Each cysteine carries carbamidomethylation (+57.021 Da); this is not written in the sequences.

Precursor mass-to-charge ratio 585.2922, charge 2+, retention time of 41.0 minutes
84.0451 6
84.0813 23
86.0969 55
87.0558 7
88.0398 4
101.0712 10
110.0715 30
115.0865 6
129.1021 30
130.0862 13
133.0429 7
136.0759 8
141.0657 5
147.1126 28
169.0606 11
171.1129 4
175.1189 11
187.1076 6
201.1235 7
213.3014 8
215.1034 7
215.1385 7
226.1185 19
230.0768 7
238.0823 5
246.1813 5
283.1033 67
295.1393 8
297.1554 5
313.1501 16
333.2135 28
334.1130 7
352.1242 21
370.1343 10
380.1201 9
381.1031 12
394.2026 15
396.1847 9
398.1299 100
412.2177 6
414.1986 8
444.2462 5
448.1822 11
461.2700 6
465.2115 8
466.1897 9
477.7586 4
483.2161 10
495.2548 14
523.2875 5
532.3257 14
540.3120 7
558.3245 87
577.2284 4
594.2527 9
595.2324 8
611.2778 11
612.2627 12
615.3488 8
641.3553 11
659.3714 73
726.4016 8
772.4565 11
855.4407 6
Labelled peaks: 147.11: y1; 246.18: y2; 333.21: y3; 461.27: y4; 558.32: y5; 659.37: y6; 772.46: y7; 444.25: y8(2+); 169.06: b2; 283.10: b3; 398.13: b4; 612.26: b6; 129.10: y1-H2O; 130.09: y1-NH3; 540.31: y5-H2O; 641.36: y6-H2O; 380.12: b4-H2O; 381.10: b4-NH3; 594.25: b6-H2O; 595.23: b6-NH3; 84.05: a1; 141.07: a2; 370.13: a4; 187.11: internal SV; 215.14: internal IT; 226.12: internal PQ; 230.08: internal ND; 295.14: internal PQS-H2O; 313.15: internal PQS; 412.22: internal PQSV; 414.20: internal TPQS; 84.08: immonium K-NH3; 86.10: immonium L/I; 87.06: immonium N; 88.04: immonium D; 101.07: immonium Q
Plausible peptides:
1. (pyro)-QGNDITPQSVK (99%)
Modifications: cyclisation to pyroglutamate on the N-terminus | Formula: C49H80N14O19 | Calculated mass: 1168.5724 Da | Precursor mass error: -2.2 ppm | Explained intensity: 74% | Backbone bonds with an ion: 9 of 10 | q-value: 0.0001 | Protein match: Uncharacterized protein (DPMN_108715, A0A9D4K9F4) | Residues the ladder does not order: Q1-G2

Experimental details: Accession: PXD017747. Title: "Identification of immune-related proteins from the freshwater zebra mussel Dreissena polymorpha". Sample from Dreissena polymorpha. Proteins were subjected to digestion with trypsin. Instrument | Q Exactive HF.